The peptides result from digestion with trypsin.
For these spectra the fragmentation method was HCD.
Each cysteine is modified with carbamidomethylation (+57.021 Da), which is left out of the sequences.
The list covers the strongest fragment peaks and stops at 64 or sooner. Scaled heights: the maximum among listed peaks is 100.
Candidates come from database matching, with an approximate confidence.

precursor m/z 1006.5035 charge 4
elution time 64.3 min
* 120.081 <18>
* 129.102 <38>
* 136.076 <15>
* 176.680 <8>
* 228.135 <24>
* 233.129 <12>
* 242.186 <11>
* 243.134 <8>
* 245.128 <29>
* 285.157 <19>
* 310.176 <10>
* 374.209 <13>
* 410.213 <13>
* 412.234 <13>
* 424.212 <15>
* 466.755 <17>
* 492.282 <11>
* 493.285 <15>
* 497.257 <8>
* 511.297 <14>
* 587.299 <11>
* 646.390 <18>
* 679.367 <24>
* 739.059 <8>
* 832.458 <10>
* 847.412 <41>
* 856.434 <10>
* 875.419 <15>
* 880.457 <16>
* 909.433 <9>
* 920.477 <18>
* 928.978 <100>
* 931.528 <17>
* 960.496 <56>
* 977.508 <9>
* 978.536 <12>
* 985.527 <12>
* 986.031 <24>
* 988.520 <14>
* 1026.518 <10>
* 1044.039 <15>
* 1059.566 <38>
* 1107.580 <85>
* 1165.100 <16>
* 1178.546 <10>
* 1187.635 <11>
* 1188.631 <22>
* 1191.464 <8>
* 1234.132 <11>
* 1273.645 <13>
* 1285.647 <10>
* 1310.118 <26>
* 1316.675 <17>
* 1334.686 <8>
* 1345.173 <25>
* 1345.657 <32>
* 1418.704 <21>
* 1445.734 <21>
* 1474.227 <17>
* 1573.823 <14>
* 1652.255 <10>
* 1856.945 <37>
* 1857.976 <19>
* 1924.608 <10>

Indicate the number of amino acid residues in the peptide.
The peptide has 34 residues.

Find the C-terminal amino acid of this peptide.
The residue is lysine (K).

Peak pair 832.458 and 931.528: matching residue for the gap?
The spacing of 99.070 matches valine (V), whose residue mass is 99.068.

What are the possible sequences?
* IKANCPYIVQFGSTDDPFLPWKEQQEVADRLETK | very strong, 99%

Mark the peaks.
{"120.081": "Imm-F", "129.102": "y(1)-H2O", "136.076": "Imm-Y", "228.135": "internal-VQ", "242.186": "b(2)", "243.134": "internal-LE", "245.128": "internal-PF", "374.209": "internal-PYI", "412.234": "internal-PWK", "424.212": "b(7)^2", "587.299": "b(5)", "646.390": "y(5)", "832.458": "y(7)", "847.412": "b(7)", "880.457": "y(14)^2", "920.477": "y(15)-NH3^2", "928.978": "y(15)^2", "931.528": "y(8)", "960.496": "b(8)", "985.527": "y(16)^2", "986.031": "y(16)^2 isotope", "1059.566": "b(9)", "1107.580": "y(18)^2", "1165.100": "y(19)^2", "1187.635": "b(10)", "1188.631": "y(10)", "1316.675": "y(11)", "1334.686": "b(11)", "1345.173": "y(23)^2", "1345.657": "b(23)-NH3^2", "1418.704": "y(24)^2", "1445.734": "y(12)", "1474.227": "y(25)-NH3^2", "1573.823": "y(13)", "1856.945": "y(15)"}

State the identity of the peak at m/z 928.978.
m/z 928.978 = y(15)^2; the last 15 residues (PWKEQQEVADRLETK), charge 2+.

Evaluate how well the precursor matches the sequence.
Referenced to the computed m/z of 1006.5044, the error is -0.9 ppm.

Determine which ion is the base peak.
The signal at m/z 928.978 is annotated y(15)^2: the last 15 residues (PWKEQQEVADRLETK), charge 2+.